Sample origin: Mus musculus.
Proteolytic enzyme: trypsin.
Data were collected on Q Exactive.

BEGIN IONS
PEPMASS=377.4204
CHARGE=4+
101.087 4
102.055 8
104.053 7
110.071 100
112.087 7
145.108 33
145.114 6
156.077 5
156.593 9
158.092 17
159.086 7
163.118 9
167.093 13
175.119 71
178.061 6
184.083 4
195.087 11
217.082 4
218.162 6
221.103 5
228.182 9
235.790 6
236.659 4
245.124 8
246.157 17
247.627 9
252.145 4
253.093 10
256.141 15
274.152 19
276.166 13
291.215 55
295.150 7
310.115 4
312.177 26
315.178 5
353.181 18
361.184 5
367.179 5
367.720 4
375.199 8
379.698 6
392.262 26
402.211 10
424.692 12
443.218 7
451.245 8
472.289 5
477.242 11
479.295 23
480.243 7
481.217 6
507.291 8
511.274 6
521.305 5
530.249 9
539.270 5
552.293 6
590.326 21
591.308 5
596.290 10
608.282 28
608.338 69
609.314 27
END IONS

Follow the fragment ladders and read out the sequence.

The neutral mass of the precursor (m/z 377.4204, 4+) is 1505.652 Da.

Reading from the C-terminal end, the y series starts at water plus a proton (19.018):
y1 175.119: +156.101 = R
y2 312.177: +137.058 = H
y3 443.218: +131.041 = M
y4 530.249: +87.031 = S
From the last y ion to the whole peptide (MH+): 976.41 = an unresolved gap

Reading from the N-terminal end, the b series starts at a proton (1.007):
b1 274.152: +273.145 = E with the terminal +144.10
b2 402.211: +128.059 = Q
b3 539.270: +137.059 = H
b4 596.290: +57.020 = G

The complement of y 530.249 lies 381.13 from b 596.290: an unresolved gap

These singly charged ions give only part of the sequence: (+144.10)-EQHG<gap 381.13>SMHR.

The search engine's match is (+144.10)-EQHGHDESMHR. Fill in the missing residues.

Gap 381.13 -> HDE (381.128)
Whole peptide: calculated 1505.655 Da, measured 1505.652.

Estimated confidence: 0.99
Marked peaks:
ion	m/z
E immonium	102.055
M immonium	104.053
H immonium	110.071
R-NH3 immonium	112.087
whole tag	145.108
y2^2	156.593
y1-NH3	158.092
y1	175.119
b5^3	245.124
a1	246.157
b1	274.152
y2-NH3	295.150
int. GHD	310.115
y2	312.177
b5^2	367.179
b2	402.211
b6^2	424.692
y3	443.218
a3	511.274
y4	530.249
b3	539.270
b4	596.290